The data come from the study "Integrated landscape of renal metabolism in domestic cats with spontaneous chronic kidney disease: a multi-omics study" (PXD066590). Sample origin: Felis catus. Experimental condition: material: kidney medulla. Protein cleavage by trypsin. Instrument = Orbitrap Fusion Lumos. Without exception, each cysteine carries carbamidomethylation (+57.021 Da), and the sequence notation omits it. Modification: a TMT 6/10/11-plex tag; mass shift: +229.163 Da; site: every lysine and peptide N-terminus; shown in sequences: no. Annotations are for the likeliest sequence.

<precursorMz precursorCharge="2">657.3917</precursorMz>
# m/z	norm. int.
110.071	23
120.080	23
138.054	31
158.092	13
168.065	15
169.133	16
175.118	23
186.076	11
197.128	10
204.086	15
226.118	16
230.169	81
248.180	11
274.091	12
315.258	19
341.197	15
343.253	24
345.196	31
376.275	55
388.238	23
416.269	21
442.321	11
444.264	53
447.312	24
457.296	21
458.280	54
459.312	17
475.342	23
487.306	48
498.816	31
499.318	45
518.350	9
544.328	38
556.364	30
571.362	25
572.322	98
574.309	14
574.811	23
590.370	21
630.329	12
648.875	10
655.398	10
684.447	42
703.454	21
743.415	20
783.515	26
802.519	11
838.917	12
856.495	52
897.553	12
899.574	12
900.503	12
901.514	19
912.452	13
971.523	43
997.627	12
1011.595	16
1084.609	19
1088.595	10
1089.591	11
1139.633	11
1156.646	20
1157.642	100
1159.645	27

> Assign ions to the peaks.
- y(1), 175.118
- y(6), 630.329
- y(7), 743.415
- y(8), 856.495
- y(9), 971.523
- b(1), 343.253
- b(2), 458.280
- b(3), 571.362
- b(4), 684.447
- b(5), 783.515
- b(6), 897.553
- b(7), 1011.595
- y(1)-17, 158.092
- a(1), 315.258
- precursor-17^2+, 648.875
- cleaved tag, 230.169

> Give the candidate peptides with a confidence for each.
IDILVNNAGR [99%]

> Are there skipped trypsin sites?
Zero.

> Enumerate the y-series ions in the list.
y1, y6, y7, y8 and y9.

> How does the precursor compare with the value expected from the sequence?
Theory gives m/z 657.3906; the error is then +1.7 ppm.

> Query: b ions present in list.
b1, b2, b3, b4, b5, b6 and b7.